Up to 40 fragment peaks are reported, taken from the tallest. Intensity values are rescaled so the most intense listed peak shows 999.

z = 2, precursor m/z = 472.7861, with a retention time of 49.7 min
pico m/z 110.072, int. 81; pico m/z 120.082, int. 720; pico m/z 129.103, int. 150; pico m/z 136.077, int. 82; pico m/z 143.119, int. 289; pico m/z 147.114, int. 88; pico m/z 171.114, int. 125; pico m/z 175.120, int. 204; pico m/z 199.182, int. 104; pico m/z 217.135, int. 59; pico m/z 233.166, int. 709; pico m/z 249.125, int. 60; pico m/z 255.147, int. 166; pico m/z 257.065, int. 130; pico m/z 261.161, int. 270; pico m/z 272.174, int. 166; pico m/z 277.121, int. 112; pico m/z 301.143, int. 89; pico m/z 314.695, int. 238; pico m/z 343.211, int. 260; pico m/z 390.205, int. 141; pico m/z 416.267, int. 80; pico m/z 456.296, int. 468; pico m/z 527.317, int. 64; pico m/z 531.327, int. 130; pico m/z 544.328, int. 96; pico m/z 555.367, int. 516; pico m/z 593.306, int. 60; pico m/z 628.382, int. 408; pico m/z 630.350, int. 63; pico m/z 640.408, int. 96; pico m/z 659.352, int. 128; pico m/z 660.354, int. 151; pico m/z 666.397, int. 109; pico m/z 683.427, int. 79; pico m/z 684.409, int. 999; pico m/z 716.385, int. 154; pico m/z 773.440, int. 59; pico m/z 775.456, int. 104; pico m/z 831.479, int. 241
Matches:
1) LFQ(+0.98)VLAPR - near certain
Modified residues: deamidation on Q3
Formula: C45H73N11O11
Mass error: +9.0 ppm
Backbone bonds with an ion: 7 of 7
Species: Homo sapiens
Precursor neutral mass: 943.558 Da
Order taken from the database: none
Peaks accounted for: 175.12 = y1; 272.17 = y2; 343.21 = y3; 456.30 = y4; 555.37 = y5; 684.41 = y6; 831.48 = y7; 261.16 = b2; 390.21 = b3; 255.15 = y2-NH3; 233.17 = a2; 249.13 = int(FQ(+0.98)-CO); 277.12 = int(FQ(+0.98)); 120.08 = imm. F

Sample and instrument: The sample analysed here came from Homo sapiens. Digestion: trypsin. Ions fragmented via HCD.